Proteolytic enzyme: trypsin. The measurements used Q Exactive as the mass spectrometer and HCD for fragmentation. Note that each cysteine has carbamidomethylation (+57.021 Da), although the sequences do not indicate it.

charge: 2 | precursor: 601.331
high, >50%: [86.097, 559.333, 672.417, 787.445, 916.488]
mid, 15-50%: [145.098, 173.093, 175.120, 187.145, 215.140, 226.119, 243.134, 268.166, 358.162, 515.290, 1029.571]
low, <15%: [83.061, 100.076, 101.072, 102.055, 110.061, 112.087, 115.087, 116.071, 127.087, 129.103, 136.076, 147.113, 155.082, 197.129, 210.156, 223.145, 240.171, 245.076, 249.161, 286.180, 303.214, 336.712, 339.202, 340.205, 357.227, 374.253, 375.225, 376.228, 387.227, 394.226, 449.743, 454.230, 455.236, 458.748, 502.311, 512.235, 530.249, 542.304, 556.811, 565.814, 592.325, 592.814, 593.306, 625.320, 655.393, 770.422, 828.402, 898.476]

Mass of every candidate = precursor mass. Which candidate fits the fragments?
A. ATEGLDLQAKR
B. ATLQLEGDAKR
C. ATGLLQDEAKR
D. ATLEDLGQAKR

Answer: D, ATLEDLGQAKR. Matching b and y ions: 9 for A, 11 for B, 8 for C and 17 for D.

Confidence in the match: firm, 99%
Ion assignments: 86.097: L/I immonium; 787.445: y7; 559.333: y5; 916.488: y8; 672.417: y6; 268.166: b3-18; 175.120: y1; 145.098: a2; 1029.571: y9; 173.093: b2; 515.290: y9^2; 215.140: int. TL; 187.145: int. TL-28; 358.162: int. LED; 243.134: int. LE; 374.253: y3; 565.814: y10^2; 336.712: y6^2; 394.226: y7^2; 898.476: y8-18; 458.748: y8^2; 155.082: b2-18; 502.311: y4; 449.743: y8-18^2; 542.304: y5-17; 530.249: b5; 303.214: y2; 770.422: y7-17; 286.180: b3; 197.129: int. TL-18; 592.814: precursor-17^2; 655.393: y6-17; 592.325: precursor-18^2; 512.235: b5-18; 556.811: y10-18^2; 245.076: int. ED; 357.227: y3-17; 625.320: b6-18; 101.072: Q immonium; 112.087: R-17 immonium; 102.055: E immonium